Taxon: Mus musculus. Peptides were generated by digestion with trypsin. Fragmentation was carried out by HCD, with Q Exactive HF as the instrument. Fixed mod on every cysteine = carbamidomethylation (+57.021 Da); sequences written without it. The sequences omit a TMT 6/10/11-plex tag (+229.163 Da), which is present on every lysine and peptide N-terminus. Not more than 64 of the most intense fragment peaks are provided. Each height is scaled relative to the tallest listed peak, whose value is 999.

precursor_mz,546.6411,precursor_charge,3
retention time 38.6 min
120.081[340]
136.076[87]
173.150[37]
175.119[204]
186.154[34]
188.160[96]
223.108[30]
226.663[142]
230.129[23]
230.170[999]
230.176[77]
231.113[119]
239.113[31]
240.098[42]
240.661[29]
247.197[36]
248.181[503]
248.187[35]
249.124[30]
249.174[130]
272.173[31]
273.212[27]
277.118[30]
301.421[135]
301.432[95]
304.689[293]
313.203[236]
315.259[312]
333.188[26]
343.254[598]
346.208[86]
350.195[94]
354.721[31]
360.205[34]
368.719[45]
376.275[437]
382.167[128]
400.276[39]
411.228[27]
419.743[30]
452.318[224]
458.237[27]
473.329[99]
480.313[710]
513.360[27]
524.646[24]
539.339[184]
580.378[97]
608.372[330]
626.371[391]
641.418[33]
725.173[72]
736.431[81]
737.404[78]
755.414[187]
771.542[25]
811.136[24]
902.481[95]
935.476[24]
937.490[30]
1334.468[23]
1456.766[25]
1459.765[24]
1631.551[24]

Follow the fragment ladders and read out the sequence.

With a charge of 3+, the precursor at m/z 546.6411 amounts to 1636.901 Da as a neutral molecule.

The y ions, taken from the C-terminus, build up from water plus a proton (19.018):
y1 376.275: +357.257 = K(+229.16)
y2 539.339: +163.064 = Y
y3 626.371: +87.032 = S
y4 755.414: +129.043 = E
y5 902.481: +147.067 = F
Delta mass, final y ion to intact peptide (MH+): 735.43 = an unresolved gap

b series from the N-terminal end, starting value H+ (1.007):
b1 343.254: +342.247 = L/I with the terminal +229.16
b2 480.313: +137.059 = H
b3 608.372: +128.059 = Q
b4 736.431: +128.059 = Q

Result: LHQQFESYK, 1636.898 Da (calculated). The ladders do not distinguish L from I.

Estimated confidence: secure, 99%
Peak assignments: 230.17 -> whole tag; 480.31 -> b2; 343.25 -> b1; 376.28 -> y1; 626.37 -> y3; 120.08 -> F immonium; 608.37 -> b3; 315.26 -> a1; 304.69 -> b3^2+; 452.32 -> a2; 755.41 -> y4; 539.34 -> y2; 580.38 -> a3; 902.48 -> y5; 136.08 -> Y immonium; 736.43 -> b4; 737.40 -> y4-H2O; 368.72 -> b4^2+; 360.21 -> b4-NH3^2+; 277.12 -> int. FE; 249.12 -> int. FE-CO; 240.66 -> b2^2+